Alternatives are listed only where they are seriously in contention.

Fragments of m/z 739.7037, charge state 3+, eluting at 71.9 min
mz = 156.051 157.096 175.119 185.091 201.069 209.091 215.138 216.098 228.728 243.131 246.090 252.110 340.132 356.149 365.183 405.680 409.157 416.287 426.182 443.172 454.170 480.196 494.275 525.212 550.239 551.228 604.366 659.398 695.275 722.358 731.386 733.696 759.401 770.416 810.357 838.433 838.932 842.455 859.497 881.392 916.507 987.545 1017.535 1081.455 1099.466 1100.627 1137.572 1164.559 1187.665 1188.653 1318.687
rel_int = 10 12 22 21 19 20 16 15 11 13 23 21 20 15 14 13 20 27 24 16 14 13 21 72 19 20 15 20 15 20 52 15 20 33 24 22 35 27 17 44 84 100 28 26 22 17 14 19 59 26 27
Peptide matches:
- QPMNAASGAAMSLAGAEKN[+0.9840]GLVK (confidence 90%)
Modifications: deamidation on N19
Calculated monoisotopic mass: 2216.0929 Da
Mass error: -1.7 ppm
Backbone bonds with an ion: 10 of 22
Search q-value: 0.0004
Species: Homo sapiens
Neutral mass: 2216.089 Da
Residues whose order the peaks leave open: Q1-A5, A6-S7, G8-A10, A16-E17, K18-N19, G20-K23
Assigned peaks:
m/z 209.091: b2-NH3
m/z 216.098: internal ASG
m/z 246.090: internal MN
m/z 340.132: b3-NH3
m/z 416.287: y4
m/z 454.170: b4-NH3
m/z 494.275: y10^2
m/z 525.212: b5-NH3
m/z 659.398: y6
m/z 733.696: prec-H2O^3
m/z 759.401: y16^2
m/z 810.357: b9-H2O
m/z 838.433: y18^2
m/z 838.932: y18^2 isotope
m/z 842.455: y8-NH3
m/z 859.497: y8
m/z 881.392: b10-H2O
m/z 916.507: y9
m/z 987.545: y10
m/z 1099.466: b12-H2O
m/z 1100.627: y11
m/z 1187.665: y12
m/z 1318.687: y13

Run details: The biological source of the sample is Homo sapiens. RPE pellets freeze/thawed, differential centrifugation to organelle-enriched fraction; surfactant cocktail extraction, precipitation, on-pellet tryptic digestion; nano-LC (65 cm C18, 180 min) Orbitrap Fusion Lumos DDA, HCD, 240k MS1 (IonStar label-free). Sample conditions: material: retinal pigment epithelium, organelle-enriched fraction; clinical group: no AMD (Minnesota Grading System stage 1). Peptides were generated by digestion with trypsin. The mass spectrometer was Orbitrap Fusion Lumos.